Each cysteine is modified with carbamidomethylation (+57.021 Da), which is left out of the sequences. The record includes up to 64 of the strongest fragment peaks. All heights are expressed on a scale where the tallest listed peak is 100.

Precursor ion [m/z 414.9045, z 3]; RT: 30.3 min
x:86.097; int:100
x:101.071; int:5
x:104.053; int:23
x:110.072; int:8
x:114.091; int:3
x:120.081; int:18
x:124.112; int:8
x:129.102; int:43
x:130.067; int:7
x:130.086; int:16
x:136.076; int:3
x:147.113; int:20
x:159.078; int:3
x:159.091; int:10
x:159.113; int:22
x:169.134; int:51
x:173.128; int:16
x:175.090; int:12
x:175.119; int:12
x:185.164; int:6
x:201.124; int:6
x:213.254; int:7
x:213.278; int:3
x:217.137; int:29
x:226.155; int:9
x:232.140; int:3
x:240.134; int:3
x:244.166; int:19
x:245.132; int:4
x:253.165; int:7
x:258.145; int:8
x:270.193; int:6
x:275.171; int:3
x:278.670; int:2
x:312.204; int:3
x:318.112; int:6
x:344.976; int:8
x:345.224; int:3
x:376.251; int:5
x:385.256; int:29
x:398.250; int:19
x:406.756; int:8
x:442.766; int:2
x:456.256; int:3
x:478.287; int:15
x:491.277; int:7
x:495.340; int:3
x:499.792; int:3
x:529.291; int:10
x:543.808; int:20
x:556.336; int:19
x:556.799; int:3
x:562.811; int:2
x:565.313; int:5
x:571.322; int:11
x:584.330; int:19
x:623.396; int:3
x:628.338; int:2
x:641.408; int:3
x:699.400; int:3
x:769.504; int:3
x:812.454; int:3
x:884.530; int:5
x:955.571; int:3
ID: no reliable match

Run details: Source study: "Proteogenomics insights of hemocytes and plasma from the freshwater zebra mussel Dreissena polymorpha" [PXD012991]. The sample comes from Dreissena polymorpha. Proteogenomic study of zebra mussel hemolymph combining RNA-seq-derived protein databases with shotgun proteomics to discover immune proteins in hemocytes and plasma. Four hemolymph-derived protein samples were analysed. The peptides come from proteins digested with trypsin. Instrument = Q Exactive.